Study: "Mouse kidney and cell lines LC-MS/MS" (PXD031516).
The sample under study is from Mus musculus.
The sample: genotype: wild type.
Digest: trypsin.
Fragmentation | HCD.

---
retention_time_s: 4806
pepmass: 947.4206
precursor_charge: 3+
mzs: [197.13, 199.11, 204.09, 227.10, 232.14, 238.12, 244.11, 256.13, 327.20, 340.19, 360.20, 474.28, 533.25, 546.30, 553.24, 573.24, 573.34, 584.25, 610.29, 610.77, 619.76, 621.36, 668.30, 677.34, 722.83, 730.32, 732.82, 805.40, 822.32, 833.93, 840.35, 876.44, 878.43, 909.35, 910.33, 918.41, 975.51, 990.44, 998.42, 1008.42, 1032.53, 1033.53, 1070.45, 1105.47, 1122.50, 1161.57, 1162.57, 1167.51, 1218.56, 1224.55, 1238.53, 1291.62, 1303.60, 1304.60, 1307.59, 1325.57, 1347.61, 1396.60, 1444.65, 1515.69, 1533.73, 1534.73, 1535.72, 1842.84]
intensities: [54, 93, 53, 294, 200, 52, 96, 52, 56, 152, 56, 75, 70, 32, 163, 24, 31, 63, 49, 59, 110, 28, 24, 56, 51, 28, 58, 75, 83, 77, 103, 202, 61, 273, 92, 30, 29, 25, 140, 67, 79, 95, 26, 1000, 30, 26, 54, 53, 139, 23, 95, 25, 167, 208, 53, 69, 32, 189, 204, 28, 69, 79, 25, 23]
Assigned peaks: {"232.14": "y2", "533.25": "y4", "822.32": "y6", "909.35": "y7", "1008.42": "y8", "1105.47": "y9", "553.24": "y9(2+)", "1218.56": "y10", "1347.61": "y11", "1444.65": "y12", "722.83": "y12(2+)", "1515.69": "y13", "1842.84": "y16", "256.13": "b3", "998.42": "b11", "1396.60": "b15", "238.12": "b3-H2O", "197.13": "int. PV", "199.11": "int. PT", "227.10": "int. EP", "340.19": "int. PEL", "573.24": "int. PVSC(cam)E"}
Peptide call: ASPASSSSGHEPTEAPELPVSC(cam)EWDGR [90%]
Molecular formula: C118H178N34O46S; Error: +1.6 ppm; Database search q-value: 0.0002; Precursor neutral mass: 2839.240 Da